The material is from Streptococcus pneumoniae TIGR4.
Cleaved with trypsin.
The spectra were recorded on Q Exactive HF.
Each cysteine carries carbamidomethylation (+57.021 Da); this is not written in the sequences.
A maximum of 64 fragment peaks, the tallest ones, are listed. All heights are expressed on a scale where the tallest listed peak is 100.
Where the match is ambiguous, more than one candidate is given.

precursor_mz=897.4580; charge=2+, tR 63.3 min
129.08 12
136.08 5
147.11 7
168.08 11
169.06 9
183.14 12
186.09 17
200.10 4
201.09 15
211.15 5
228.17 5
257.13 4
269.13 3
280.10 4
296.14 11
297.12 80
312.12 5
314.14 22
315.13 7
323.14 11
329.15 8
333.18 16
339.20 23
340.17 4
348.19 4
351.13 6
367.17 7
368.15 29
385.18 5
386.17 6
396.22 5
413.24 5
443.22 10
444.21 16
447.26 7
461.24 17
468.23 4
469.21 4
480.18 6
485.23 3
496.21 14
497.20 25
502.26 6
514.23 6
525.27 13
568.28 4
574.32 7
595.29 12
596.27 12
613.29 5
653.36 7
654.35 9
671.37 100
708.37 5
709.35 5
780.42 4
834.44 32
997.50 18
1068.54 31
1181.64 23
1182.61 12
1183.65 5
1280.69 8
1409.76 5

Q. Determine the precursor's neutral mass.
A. 1792.901 Da, obtained as 2 × (m/z − 1.00728).

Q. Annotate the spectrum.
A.
immonium Y 136.08
y1 147.11
b2-H2O 168.08
b2-NH3 169.06
b2 186.09
int. QA 200.10
int. AE 201.09
int. PL 211.15
int. GQA 257.13
b3-H2O 296.14
b3-NH3 297.12
b3 314.14
int. QGE 315.13
int. QAE 329.15
y3 333.18
int. PLQ 339.20
int. IAY 348.19
b4-H2O 367.17
b4-NH3 368.15
b4 385.18
int. GQAE 386.17
y4-H2O 443.22
y4-NH3 444.21
int. VIAY 447.26
y4 461.24
b5-H2O 496.21
b5-NH3 497.20
b5 514.23
int. PLQGE 525.27
y5 574.32
b6-H2O 595.29
b6-NH3 596.27
b6 613.29
y6-H2O 653.36
y6-NH3 654.35
y6 671.37
b7-H2O 708.37
b7-NH3 709.35
y7 834.44
y8 997.50
y9 1068.54
y10 1181.64
y11 1280.69

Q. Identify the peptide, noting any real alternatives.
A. QGQAEVIAYYPLQGEK
Certainty: secure

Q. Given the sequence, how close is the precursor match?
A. Calculation gives m/z 897.4571, hence an error of +1.0 ppm.